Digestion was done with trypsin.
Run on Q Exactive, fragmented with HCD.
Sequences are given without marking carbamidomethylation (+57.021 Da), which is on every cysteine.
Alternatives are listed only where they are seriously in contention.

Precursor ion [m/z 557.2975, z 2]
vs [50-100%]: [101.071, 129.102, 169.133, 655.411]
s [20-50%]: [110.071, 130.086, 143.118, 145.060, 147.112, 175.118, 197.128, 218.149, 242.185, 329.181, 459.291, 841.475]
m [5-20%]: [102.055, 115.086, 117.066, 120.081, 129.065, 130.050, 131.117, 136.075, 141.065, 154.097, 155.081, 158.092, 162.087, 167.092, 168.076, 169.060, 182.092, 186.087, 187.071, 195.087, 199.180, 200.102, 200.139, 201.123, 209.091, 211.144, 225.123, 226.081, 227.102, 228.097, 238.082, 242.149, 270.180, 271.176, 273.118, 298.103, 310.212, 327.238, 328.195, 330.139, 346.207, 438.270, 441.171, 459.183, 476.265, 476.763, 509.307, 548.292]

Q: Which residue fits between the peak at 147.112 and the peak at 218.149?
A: The distance between the peaks is 71.037, which fits the residue mass of alanine (A), 71.037.

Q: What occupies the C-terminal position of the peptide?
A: Lysine, i.e. K.

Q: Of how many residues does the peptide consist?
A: Peptide length = 11 residues.

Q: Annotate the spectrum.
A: y1 = 147.112, y2 = 218.149, y3 = 346.207, y4 = 459.291, y6 = 655.411, y8 = 841.475, b2 = 145.060, b3 = 273.118, b4 = 330.139, b5 = 459.183, y1-H2O = 129.102, y1-NH3 = 130.086, y2-H2O = 200.139, y2-NH3 = 201.123, y3-H2O = 328.195, y3-NH3 = 329.181, y9-H2O^2 = 476.265, b5-H2O = 441.171, a2 = 117.066, precursor-H2O^2 = 548.292, internal PVL = 310.212, internal PVLQ = 438.270, internal PVLQA = 509.307, imm Q = 101.071, imm E = 102.055, y9-H2O^2+i = 476.763

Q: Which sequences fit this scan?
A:
1. SGQGEPVLQAK: 0.99

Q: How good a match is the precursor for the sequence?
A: Calculation gives m/z 557.2986, hence an error of -1.9 ppm.

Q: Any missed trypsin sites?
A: No missed cleavages.

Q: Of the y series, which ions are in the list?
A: y1, y2, y3, y4, y6 and y8.

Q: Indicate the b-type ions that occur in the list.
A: b2, b3, b4 and b5.